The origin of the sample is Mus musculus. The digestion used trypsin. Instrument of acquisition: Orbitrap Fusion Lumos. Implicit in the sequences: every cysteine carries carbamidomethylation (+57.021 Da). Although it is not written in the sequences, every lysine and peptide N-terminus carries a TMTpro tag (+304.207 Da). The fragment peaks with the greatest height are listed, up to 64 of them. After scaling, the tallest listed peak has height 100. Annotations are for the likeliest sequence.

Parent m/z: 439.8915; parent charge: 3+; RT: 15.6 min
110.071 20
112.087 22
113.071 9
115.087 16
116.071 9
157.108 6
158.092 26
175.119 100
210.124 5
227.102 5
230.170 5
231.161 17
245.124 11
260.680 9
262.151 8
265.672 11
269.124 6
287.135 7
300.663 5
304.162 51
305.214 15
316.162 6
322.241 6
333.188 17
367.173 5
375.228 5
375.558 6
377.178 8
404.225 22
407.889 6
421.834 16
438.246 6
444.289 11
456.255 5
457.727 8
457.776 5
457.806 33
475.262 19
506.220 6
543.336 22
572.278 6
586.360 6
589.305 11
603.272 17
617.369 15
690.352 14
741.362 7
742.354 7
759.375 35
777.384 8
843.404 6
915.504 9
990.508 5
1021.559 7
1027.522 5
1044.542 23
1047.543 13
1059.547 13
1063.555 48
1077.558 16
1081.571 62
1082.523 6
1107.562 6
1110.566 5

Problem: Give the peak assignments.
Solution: 175.119 y1 +R, 262.151 y2 +S, 333.188 y3 +A, 404.225 y4 +A, 475.262 y5 +A, 589.305 y6 +N, 690.352 y7 +T, 231.161 b1^2 +R, 843.404 b4 +S(ph)TN, 457.727 b5^2 +A, 572.278 b8^2 +AAS, 157.108 y1-H2O, 158.092 y1-NH3, 245.124 y2-NH3, 316.162 y3-NH3, 759.375 y8-H3PO4, 265.672 b2-H3PO4^2, 269.124 internal TNA-H2O, 287.135 internal TNA, 112.087 imm R-NH3, 305.214 whole tag

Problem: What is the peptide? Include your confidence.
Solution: RS(ph)TNAAASR
Confidence: 0.98
Close rivals: none

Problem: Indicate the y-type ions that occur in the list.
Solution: y1, y2, y3, y4, y5, y6 and y7.

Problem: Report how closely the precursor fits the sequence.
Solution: The calculated m/z is 439.8914, so the error is +0.3 ppm.

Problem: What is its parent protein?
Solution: Arginine and glutamate-rich protein 1 (Arglu1, Q3UL36), residues 59 to 67.